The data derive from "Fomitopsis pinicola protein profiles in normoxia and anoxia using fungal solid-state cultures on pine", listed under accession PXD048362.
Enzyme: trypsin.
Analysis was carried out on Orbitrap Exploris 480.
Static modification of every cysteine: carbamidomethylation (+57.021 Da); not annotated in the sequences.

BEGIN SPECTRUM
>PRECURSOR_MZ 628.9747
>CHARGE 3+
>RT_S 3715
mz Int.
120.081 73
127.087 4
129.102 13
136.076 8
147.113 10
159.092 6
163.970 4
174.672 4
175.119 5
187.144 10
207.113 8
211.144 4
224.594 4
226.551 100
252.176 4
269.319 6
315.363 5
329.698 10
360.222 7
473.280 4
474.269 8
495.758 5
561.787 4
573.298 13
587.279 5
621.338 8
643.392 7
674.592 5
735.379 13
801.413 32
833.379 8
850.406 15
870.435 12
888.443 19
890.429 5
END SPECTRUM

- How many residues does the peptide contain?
  Number of residues: 16.

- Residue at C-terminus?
  The residue is lysine (K).

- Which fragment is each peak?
  y1 +K at 147.113, y3 +NV at 360.222, y4 +N at 474.269, y5 +F at 621.338, y6 +N at 735.379, y7 +D at 850.406, b5 at 573.298, b7 +ID at 801.413, b8 +S at 888.443, y1-H2O at 129.102, y7-NH3 at 833.379, b8-H2O at 870.435, a2 at 187.144, immonium F at 120.081

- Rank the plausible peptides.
  - TLRDSIDSFDNFNNVK (0.99)